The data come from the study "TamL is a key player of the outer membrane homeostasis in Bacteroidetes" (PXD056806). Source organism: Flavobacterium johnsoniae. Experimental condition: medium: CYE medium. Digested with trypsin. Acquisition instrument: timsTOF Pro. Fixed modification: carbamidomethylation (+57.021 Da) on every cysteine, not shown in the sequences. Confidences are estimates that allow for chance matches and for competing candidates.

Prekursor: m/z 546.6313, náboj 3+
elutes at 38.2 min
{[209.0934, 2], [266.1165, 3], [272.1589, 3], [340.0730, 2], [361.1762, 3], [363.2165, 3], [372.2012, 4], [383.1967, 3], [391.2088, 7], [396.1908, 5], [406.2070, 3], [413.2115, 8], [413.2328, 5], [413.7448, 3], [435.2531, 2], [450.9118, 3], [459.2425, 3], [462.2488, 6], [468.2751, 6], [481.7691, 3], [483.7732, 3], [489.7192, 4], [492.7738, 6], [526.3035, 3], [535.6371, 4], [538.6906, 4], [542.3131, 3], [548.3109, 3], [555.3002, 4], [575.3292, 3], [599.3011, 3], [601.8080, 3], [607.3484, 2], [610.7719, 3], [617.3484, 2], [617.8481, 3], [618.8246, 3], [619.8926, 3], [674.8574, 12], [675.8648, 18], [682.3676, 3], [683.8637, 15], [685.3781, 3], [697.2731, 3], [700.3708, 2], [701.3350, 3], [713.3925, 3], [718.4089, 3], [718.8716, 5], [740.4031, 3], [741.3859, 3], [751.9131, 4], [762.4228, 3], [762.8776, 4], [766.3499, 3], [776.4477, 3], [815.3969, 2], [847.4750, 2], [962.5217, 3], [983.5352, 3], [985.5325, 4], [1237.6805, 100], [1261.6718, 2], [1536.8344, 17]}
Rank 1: TGLEPGVHAIHIHEK
Confidence in the match: 99%
PTMs: none | Chemical formula: C73H116N22O21 | Theoretical neutral mass: 1636.8685 Da | Matched intensity: 56% | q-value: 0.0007 | Neutral mass: 1636.872 Da
Matched peaks:
y3	413.2115
y4	526.3035
y6	776.4477
y7	847.4750
y8++	492.7738
y9++	542.3131
y11	1237.6805
y12++	683.8637
y13++	740.4031
y14	1536.8344
b3	272.1589
y3-NH3	396.1908
y8-H2O++	483.7732
y12-H2O++	674.8574
b4-H2O	383.1967
internal-PGVH	391.2088
internal-PGVHA	462.2488
internal-PGVHAI	575.3292